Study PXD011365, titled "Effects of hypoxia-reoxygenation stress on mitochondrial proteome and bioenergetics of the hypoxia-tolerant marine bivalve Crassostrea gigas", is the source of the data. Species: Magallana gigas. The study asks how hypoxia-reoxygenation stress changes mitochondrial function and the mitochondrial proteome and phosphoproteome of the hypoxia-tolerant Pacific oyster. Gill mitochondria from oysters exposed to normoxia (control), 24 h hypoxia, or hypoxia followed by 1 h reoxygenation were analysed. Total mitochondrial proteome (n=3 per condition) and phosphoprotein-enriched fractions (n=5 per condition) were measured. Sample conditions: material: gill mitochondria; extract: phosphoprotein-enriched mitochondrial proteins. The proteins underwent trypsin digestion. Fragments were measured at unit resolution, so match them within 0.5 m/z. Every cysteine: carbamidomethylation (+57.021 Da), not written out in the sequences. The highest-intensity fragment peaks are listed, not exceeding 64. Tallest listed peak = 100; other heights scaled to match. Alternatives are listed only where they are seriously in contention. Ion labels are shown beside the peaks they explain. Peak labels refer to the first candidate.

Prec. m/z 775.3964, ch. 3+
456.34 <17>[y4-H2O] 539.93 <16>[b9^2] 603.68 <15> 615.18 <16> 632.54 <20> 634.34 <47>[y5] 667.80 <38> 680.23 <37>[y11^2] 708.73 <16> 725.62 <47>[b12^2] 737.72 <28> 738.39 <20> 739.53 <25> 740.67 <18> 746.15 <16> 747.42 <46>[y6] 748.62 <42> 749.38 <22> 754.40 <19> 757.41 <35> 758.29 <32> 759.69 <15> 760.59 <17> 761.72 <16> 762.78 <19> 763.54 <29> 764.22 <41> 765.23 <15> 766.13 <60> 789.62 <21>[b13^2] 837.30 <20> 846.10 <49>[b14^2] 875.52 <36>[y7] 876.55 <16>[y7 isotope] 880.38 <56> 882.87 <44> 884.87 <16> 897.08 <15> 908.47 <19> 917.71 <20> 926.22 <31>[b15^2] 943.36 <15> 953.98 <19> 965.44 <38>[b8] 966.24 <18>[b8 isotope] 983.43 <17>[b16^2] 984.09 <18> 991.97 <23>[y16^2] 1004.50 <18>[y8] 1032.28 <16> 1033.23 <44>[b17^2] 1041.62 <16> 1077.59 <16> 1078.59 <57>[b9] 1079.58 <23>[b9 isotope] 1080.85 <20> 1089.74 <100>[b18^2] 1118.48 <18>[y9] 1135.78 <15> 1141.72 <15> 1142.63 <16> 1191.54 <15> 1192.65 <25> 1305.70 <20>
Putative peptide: DLIQTHAWIQNEQICDVIK
Estimated confidence: very high
Modifications: only the fixed ones
Molecular formula: C102H162N28O32S
Bonds covered: 12 of 18
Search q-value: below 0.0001
Neutral mass: 2323.167 Da
Order not fixed by the main ion series: D1-I3, Q4-W8